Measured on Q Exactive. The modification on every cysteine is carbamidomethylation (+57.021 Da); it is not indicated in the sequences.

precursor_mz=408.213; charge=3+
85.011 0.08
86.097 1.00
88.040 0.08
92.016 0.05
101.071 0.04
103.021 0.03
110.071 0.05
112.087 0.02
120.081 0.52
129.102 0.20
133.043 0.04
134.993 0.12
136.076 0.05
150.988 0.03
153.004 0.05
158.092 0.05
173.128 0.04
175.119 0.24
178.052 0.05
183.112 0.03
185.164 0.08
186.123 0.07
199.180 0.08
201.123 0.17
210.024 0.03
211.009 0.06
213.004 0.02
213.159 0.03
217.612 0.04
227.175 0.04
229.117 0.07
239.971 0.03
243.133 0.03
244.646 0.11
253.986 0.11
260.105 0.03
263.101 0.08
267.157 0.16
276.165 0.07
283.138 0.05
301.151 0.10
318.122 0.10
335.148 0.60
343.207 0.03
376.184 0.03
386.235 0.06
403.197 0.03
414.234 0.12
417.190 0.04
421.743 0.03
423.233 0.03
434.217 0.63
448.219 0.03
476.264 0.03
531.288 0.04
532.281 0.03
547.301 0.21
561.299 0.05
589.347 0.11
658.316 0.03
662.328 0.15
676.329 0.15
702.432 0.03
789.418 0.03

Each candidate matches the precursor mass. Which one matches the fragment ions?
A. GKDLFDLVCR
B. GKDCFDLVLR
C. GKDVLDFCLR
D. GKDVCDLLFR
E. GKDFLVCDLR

A, GKDLFDLVCR. b and y ions with a match: 12 for A, 3 for B, 4 for C, 3 for D and 6 for E.

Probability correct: 99%
Annotation:
m/z 86.097: L/I immonium
m/z 434.217: y3
m/z 335.148: y2
m/z 120.081: F immonium
m/z 175.119: y1
m/z 547.301: y4
m/z 201.123: internal-DL-CO
m/z 676.329: b6
m/z 662.328: y5
m/z 414.234: b4
m/z 301.151: b3
m/z 318.122: y2-NH3
m/z 88.040: D immonium
m/z 185.164: internal-LV-CO
m/z 263.101: internal-FD
m/z 229.117: internal-DL
m/z 186.123: b2
m/z 386.235: a4
m/z 561.299: b5
m/z 283.138: b3-H2O
m/z 158.092: y1-NH3
m/z 133.043: C(cam) immonium
m/z 217.612: y3(2+)
m/z 417.190: y3-NH3
m/z 658.316: b6-H2O
m/z 789.418: b7
m/z 213.159: internal-LV
m/z 376.184: internal-DLF
m/z 260.105: internal-VC
m/z 112.087: R-NH3 immonium